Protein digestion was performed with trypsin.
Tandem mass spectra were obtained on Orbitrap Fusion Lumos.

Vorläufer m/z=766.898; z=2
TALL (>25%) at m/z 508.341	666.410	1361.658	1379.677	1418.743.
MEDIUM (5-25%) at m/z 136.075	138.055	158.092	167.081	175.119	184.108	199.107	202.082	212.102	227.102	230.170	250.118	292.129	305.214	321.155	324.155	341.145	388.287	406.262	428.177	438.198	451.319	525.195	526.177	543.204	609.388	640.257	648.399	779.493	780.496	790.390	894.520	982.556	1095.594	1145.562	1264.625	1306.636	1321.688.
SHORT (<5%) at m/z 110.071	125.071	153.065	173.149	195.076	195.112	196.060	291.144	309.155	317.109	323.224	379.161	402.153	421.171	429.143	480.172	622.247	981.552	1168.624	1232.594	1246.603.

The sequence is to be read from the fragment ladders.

The precursor is at m/z 766.898, its charge is 2+, and its neutral mass is 1531.781 Da.

y-ion series, C-terminus onward, starting at 19.018 (water plus a proton):
y1 451.319: +432.301 = K(+304.21)
y2 508.341: +57.022 = G
y3 609.388: +101.047 = T
y4 666.410: +57.022 = G
y5 779.493: +113.083 = L/I
y6 894.520: +115.027 = D
y7 981.552: +87.032 = S
y8 1095.594: +114.042 = N
y10 1321.688: +226.094 = maybe E + P; order not shown
y11 1418.743: +97.055 = P
Step from the final y ion to the whole peptide (MH+): 114.05 = N

In the b series, reading runs from the N-terminus and begins at a proton (1.007):
b2 212.102: +211.095 = maybe N + P; order not shown
b3 309.155: +97.053 = P
b4 438.198: +129.043 = E

The match is the peptide NPPENSDIGTGK(+304.21). Its calculated mass is 1531.780 Da. Note that the steps do not separate L from I.

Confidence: confident
Interpreted peaks: y(4) at 666.41, y(2) at 508.34, y(11) at 1418.74, y(3) at 609.39, a(2) at 184.11, PPENSD internal at 640.26, y(1) at 451.32, PENSD internal at 543.20, cleaved tag at 305.21, PEN internal at 341.15, y(5) M+1 at 780.50, y(5) at 779.49, y(6) at 894.52, y(10) at 1321.69, b(3)-NH3 at 292.13, PPE internal at 324.16, b(4) at 438.20, y(4)-H2O at 648.40, y(8) at 1095.59, PENS internal at 428.18, b(2) at 212.10, y(7) M+1 at 982.56, b(3)-H2O at 291.14, NSD internal at 317.11, y(7) at 981.55, b(6)-NH3 at 622.25, b(3) at 309.16, b(2)-NH3 at 195.08, b(4)-NH3 at 421.17